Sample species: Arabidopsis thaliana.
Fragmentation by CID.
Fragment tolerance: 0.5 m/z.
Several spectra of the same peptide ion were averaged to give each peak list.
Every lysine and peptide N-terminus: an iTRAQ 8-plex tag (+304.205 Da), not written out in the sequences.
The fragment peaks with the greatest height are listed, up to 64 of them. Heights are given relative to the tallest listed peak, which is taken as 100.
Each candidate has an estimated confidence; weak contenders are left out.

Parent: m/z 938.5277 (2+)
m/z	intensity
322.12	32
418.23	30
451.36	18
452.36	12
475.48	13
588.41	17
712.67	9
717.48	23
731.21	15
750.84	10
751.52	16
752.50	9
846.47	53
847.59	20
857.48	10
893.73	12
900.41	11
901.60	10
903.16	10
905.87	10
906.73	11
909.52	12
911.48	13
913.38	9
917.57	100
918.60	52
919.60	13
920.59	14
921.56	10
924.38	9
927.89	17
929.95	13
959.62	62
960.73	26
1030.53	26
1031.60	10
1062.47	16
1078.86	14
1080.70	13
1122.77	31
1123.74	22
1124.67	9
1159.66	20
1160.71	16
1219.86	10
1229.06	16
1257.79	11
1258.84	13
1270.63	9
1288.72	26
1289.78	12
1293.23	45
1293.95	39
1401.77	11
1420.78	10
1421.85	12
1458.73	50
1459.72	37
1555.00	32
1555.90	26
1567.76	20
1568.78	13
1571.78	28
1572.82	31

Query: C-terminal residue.
It is arginine (R).

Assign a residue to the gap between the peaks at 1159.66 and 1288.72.
Between the peaks lies a gap of 129.06, matching glutamate (E), for which the residue mass is 129.04.

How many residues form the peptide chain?
14 residues long.

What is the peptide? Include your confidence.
{"LGIEEIPGIVNDFR": 0.99}

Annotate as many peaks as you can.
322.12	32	y2
418.23	30	b1
451.36	18	?
452.36	12	?
475.48	13	b2
588.41	17	b3
712.67	9	?
717.48	23	b4
731.21	15	?
750.84	10	?
751.52	16	?
752.50	9	?
846.47	53	b5
847.59	20	b5 13C
857.48	10	?
893.73	12	?
900.41	11	?
901.60	10	?
903.16	10	?
905.87	10	?
906.73	11	?
909.52	12	?
911.48	13	?
913.38	9	?
917.57	100	y8
918.60	52	y8 13C
919.60	13	?
920.59	14	?
921.56	10	?
924.38	9	?
927.89	17	?
929.95	13	?
959.62	62	b6
960.73	26	b6 13C
1030.53	26	y9
1031.60	10	y9 13C
1062.47	16	?
1078.86	14	?
1080.70	13	?
1122.77	31	?
1123.74	22	?
1124.67	9	?
1159.66	20	y10
1160.71	16	y10 13C
1219.86	10	?
1229.06	16	?
1257.79	11	?
1258.84	13	?
1270.63	9	y11-H2O
1288.72	26	y11
1289.78	12	y11 13C
1293.23	45	?
1293.95	39	?
1401.77	11	y12
1420.78	10	?
1421.85	12	b11-H2O
1458.73	50	y13
1459.72	37	y13 13C
1555.00	32	b12
1555.90	26	b12 13C
1567.76	20	?
1568.78	13	?
1571.78	28	?
1572.82	31	?